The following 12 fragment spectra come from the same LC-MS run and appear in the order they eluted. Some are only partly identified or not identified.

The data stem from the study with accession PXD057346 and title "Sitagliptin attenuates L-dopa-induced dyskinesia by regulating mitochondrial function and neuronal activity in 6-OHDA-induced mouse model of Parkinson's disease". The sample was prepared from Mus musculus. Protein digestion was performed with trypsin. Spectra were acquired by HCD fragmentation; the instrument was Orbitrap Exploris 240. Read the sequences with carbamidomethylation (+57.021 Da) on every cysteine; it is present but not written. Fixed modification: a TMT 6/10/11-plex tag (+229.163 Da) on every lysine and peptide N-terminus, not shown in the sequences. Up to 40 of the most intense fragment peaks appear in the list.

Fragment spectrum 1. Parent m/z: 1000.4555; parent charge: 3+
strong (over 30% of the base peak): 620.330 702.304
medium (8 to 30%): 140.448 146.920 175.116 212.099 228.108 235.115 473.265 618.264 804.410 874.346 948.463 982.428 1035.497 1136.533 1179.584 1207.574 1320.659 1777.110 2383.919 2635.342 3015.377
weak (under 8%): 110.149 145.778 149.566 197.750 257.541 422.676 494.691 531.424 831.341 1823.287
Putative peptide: GWFPSGSSTALPAPNPHTM[Oxidation]DPGSGNDR picked at isotope +1
Probability: 0.85
Runners-up: none of these 0.15
Modifications: oxidation on M19
Formula: C126[13C]4H193N36[15N]O43S
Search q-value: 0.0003
Stretches of unproven order: G1-W2, P4-S5, G6-S7, P12-D20, P21-D26
Fragment matches:
ion	m/z
y1	175.116
int PN	212.099
int PH	235.115
b2	473.265
b3	620.330
y7	702.304
b5	804.410
y16-NH3 2+	831.341
b7	948.463
y19 2+	982.428
b8	1035.497
b9	1136.533
a10	1179.584
b10	1207.574
b11	1320.659

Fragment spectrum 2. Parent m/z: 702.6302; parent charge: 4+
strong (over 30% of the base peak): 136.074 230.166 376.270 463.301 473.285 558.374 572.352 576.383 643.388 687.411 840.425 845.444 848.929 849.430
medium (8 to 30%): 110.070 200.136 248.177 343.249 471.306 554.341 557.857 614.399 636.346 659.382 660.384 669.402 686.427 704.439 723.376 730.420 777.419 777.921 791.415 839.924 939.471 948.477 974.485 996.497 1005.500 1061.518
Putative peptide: unknown

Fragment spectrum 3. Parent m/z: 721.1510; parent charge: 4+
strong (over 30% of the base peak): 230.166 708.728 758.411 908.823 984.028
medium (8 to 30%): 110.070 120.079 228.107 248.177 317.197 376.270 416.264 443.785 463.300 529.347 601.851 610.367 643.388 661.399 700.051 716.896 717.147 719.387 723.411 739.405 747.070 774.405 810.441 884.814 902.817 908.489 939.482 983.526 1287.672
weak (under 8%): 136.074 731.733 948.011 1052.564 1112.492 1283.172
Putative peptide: SVLNN[Deamidated]SKLEQTRLEAEFSK
Probability: 0.98
Runners-up: nothing close
Modifications: deamidation on N5
Formula: C118[13C]12H216N29[15N]3O40
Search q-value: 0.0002
Stretches of unproven order: S6-K7, L8-E9, Q10-R12
Fragment matches:
ion	m/z
imm. F	120.079
whole tag	230.166
b1	317.197
y1	376.270
b2	416.264
y2	463.300
b3	529.347
b7 2+	601.851
y3	610.367
b4	643.388
y14 3+	708.728
parent-NH3 4+	716.896
parent-NH3 4+ M+1	717.147
y10 2+	719.387
y4	739.405
y15 3+	747.070
b5	758.411
y5	810.441
y6	939.482
y7	1052.564

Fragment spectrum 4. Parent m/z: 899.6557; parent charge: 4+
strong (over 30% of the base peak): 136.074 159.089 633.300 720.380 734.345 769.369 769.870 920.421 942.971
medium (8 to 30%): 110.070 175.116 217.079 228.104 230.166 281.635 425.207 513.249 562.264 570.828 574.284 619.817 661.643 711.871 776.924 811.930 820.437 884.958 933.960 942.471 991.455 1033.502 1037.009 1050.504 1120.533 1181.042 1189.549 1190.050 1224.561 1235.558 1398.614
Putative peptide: RS[Phospho]SLSRLEPSDLSEDSEYDSIWTAHSYR
Probability: 0.35
Runners-up: RSSLS[Phospho]RLEPSDLSEDSEYDSIWTAHSYR 0.30; RSS[Phospho]LSRLEPSDLSEDSEYDSIWTAHSYR 0.30
Protein's organism: Mus musculus
Fragment matches under the best match:
ion	m/z
imm. H	110.070
imm. Y	136.074
imm. W	159.089
y1	175.116
int SE	217.079
whole tag	230.166
y4 2+	281.635
y3	425.207
b11 3+	513.249
y4	562.264
b8-H3PO4 2+	570.828
b8 2+	619.817
y5	633.300
b11-H3PO4 2+	720.380
y6	734.345
b11 2+	769.369
b11 2+ M+1	769.870
b12-H3PO4 2+	776.924
b13-H3PO4 2+	820.437
b14-H3PO4 2+	884.958
y7	920.421
b15-H3PO4 2+	942.471
b15-H3PO4 2+ M+1	942.971
b15 2+	991.455
y8	1033.502
b17-H3PO4 2+	1050.504
y9	1120.533
b19-H3PO4 2+	1189.549
b19-H3PO4 2+ M+1	1190.050
y10	1235.558
y11	1398.614

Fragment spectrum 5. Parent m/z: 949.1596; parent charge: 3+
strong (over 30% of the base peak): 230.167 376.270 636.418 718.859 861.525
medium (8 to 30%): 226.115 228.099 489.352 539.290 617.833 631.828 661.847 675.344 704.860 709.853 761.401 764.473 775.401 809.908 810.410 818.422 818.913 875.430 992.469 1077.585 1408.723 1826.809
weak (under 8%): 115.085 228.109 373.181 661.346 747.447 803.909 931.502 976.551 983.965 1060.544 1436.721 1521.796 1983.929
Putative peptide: ATYRGGLEGQSSISMTDPQFLK picked at isotope +1
Probability: 0.99
Runners-up: nothing close
Modifications: only the fixed ones
Formula: C119[13C]8H204N30[15N]2O39S
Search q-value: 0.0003
Protein's organism: Mus musculus
Stretches of unproven order: A1-E8, G9-Q10, M15-T16
Fragment matches:
ion	m/z
int PQ	226.115
whole tag	230.167
int PQF	373.181
y1	376.270
y2	489.352
b8 2+	539.290
b10 2+	631.828
y3	636.418
b11 2+	675.344
b12-H2O 2+	709.853
b12 2+	718.859
y4-NH3	747.447
b5-NH3	761.401
y4	764.473
b13 2+	775.401
b14-H2O 2+	809.908
b14-NH3 2+	810.410
b6-NH3	818.422
b14 2+	818.913
y5	861.525
b15-H2O 2+	875.430
b7-NH3	931.502
y6	976.551
b17-NH3 2+	983.965
b17 2+	992.469
b8-NH3	1060.544
a12	1408.723
b12	1436.721
b17	1983.929

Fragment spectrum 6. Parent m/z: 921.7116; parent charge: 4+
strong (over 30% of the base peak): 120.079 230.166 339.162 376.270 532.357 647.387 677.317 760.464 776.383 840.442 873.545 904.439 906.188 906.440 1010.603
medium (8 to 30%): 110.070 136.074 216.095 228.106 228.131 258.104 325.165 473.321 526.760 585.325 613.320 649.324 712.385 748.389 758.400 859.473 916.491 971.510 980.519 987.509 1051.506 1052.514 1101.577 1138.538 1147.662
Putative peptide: GM[Oxidation]GWVQFSSQEELQNALQQEHHIIDGVK picked at isotope +1
Probability: 0.50
Runners-up: GM[Oxidation]GWVQFSSQEELQN[Deamidated]ALQQEHHIIDGVK 0.20; GM[Oxidation]GWVQFSSQEELQNALQQ[Deamidated]EHHIIDGVK 0.05; GM[Oxidation]GWVQFSSQEELQNALQ[Deamidated]QEHHIIDGVK 0.05; none of these 0.20
Protein's organism: Mus musculus
Fragment matches under the best match:
ion	m/z
imm. H	110.070
imm. F	120.079
int SQ	216.095
int VQ	228.131
whole tag	230.166
int QE	258.104
y1	376.270
y3	532.357
b4-CH4SO	613.320
y4	647.387
a4	649.324
b4	677.317
b5-CH4SO	712.385
a5	748.389
y11-NH3 2+	758.400
y5	760.464
b5	776.383
b6-CH4SO	840.442
y6	873.545
b6	904.439
y15-NH3 2+	971.510
b7-CH4SO	987.509
y7	1010.603
b7	1051.506
b7 M+1	1052.514
b8	1138.538
y8	1147.662

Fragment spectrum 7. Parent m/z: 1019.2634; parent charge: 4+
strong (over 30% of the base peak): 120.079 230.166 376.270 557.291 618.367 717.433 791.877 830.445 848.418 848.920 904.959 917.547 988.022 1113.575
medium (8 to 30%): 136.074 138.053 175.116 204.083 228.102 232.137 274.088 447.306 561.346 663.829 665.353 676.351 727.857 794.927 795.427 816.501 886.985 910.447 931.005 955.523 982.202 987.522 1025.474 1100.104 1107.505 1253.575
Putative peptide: CIREIPDPDGAELLCCTFQPVNNNLTVVGNAK picked at isotope +1
Probability: 0.75
Runners-up: none of these 0.25
Fragment matches:
ion	m/z
imm. F	120.079
whole tag	230.166
y1	376.270
y2	447.306
b7 2+	557.291
y3	561.346
y4	618.367
y5	717.433
b12 2+	791.877
y6	816.501
b13 2+	848.418
b13 2+ M+1	848.920
b14 2+	904.959
y7	917.547
b7	1113.575

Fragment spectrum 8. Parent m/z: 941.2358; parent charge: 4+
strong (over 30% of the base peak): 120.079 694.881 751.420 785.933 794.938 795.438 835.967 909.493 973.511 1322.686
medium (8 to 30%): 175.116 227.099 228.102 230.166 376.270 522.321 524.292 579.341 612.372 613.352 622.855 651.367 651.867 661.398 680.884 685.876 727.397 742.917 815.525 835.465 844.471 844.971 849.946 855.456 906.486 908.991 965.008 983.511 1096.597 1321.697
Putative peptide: KLDLDNSGSLSVEEFM[Oxidation]SLPELQQN[Deamidated]PLVQR
Probability: 0.75
Runners-up: KLDLDNSGSLSVEEFM[Oxidation]SLPELQQNPLVQ[Deamidated]R 0.20
Protein's organism: Mus musculus
Fragment matches under the best match:
ion	m/z
imm. F	120.079
y1	175.116
int PE	227.099
whole tag	230.166
b5 2+	522.321
b6 2+	579.341
y5	612.372
b7 2+	622.855
b8 2+	651.367
b8 2+ M+1	651.867
b9-H2O 2+	685.876
b9 2+	694.881
y6	727.397
b10 2+	751.420
b11-H2O 2+	785.933
b11 2+	794.938
b11 2+ M+1	795.438
b3	815.525
b12-H2O 2+	835.465
b12-H2O 2+ M+1	835.967
b12 2+	844.471
b12 2+ M+1	844.971
y7	855.456
b13 2+	908.991
b13 2+ M+1	909.493
b14 2+	973.511
y8	983.511
y9	1096.597
y11	1322.686

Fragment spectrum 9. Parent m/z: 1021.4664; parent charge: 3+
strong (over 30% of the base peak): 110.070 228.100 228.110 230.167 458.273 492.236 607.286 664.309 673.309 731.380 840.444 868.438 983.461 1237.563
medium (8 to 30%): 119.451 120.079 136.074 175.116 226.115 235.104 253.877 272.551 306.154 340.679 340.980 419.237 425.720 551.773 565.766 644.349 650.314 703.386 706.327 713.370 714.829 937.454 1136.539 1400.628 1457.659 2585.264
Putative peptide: LDWSHN[Deamidated]FTNM[Oxidation]LGYTDPQFTELMR
Probability: 0.99
Runners-up: nothing close
Modifications: deamidation on N6 and oxidation on M10
Formula: C134[13C]4H201N32[15N]O42S2
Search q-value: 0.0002
Stretches of unproven order: L1-D2, T8-N9, M10-L11, T14-E20
Fragment matches:
ion	m/z
imm. H	110.070
imm. F	120.079
imm. Y	136.074
y1	175.116
int PQ	226.115
whole tag	230.167
y2	306.154
y3	419.237
b5-H2O 2+	425.720
b2	458.273
b6 2+	492.236
b7 2+	565.766
b8-H2O 2+	607.286
b3	644.349
b9-H2O 2+	664.309
b9 2+	673.309
a4	703.386
b4-H2O	713.370
b4	731.380
a5	840.444
b5	868.438
b6	983.461
y10	1237.563
y11	1400.628
y12	1457.659

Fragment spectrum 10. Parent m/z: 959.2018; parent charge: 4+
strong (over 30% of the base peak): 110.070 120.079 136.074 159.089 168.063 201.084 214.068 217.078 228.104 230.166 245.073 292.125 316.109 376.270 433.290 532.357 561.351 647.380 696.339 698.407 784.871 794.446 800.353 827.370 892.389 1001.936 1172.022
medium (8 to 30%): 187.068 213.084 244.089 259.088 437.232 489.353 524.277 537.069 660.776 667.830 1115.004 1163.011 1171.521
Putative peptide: EYYN[Deamidated]QTGRIPDWCSLNNPPLEMMFDVGK
Probability: 0.85
Runners-up: none of these 0.15
Modifications: deamidation on N4
Formula: C165[13C]8H259N39[15N]2O51S3
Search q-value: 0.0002
Protein's organism: Mus musculus
Stretches of unproven order: E1-N4, Q5-N17, P18-M23
Fragment matches:
ion	m/z
imm. F	120.079
imm. Y	136.074
imm. W	159.089
whole tag	230.166
y1	376.270
y2	433.290
int PPLE	437.232
y3	532.357
y4	647.380
y5	794.446
b4	800.353
b17-NH3 2+	1163.011
b17 2+	1171.521
b17 2+ M+1	1172.022

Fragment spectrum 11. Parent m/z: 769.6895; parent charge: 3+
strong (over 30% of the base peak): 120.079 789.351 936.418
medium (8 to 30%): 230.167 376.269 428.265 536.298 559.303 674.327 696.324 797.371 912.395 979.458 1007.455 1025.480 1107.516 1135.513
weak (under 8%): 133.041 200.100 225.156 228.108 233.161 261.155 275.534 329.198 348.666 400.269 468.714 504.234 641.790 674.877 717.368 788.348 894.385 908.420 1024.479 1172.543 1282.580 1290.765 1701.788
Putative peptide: T[Dehydrated]VM[Oxidation]DDFAQFLDTCCK
Probability: 0.85
Runners-up: none of these 0.15
Modifications: dehydration on T1 and oxidation on M3
Formula: C94[13C]8H157N21[15N]2O31S3
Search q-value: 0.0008
Protein's organism: Mus musculus
Stretches of unproven order: T1-M3
Fragment matches:
ion	m/z
imm. F	120.079
imm. C(cam)	133.041
int AQ	200.100
whole tag	230.167
int FL-CO	233.161
int FL	261.155
y3 2+	348.666
y1	376.269
y6-H2O 2+	504.234
y2	536.298
b3	559.303
b4	674.327
y3	696.324
b5	789.351
y4	797.371
y5-H2O	894.385
a6	908.420
y5	912.395
b6	936.418
a7	979.458
b7	1007.455
y6	1025.480
a8	1107.516
b8	1135.513
y7	1172.543
b9	1282.580

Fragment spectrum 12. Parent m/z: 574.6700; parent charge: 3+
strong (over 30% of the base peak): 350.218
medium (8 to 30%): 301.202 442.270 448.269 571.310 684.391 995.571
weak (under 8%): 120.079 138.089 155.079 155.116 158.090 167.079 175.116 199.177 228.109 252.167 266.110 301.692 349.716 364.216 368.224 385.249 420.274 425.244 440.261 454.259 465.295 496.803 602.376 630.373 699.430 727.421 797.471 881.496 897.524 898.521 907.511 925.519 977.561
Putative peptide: AFLS[Dehydrated]PPTLLEGPLR
Probability: 0.85
Runners-up: none of these 0.15
Modifications: dehydration on S4
Formula: C79[13C]4H133N18[15N]O20
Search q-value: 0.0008
Protein's organism: Mus musculus
Stretches of unproven order: L3-S4, P12-L13
Fragment matches:
ion	m/z
imm. F	120.079
int GP	155.079
y1-NH3	158.090
int S[Dehydrated]P	167.079
y1	175.116
b1	301.202
y3-NH3	368.224
y3	385.249
a2	420.274
y4-NH3	425.244
y4	442.270
b2	448.269
y5	571.310
a4	602.376
b4	630.373
y6	684.391
a5	699.430
b5	727.421
y7	797.471
y8-NH3	881.496
a7	897.524
y8	898.521
b7-H2O	907.511
b7	925.519
y9-H2O	977.561
y9	995.571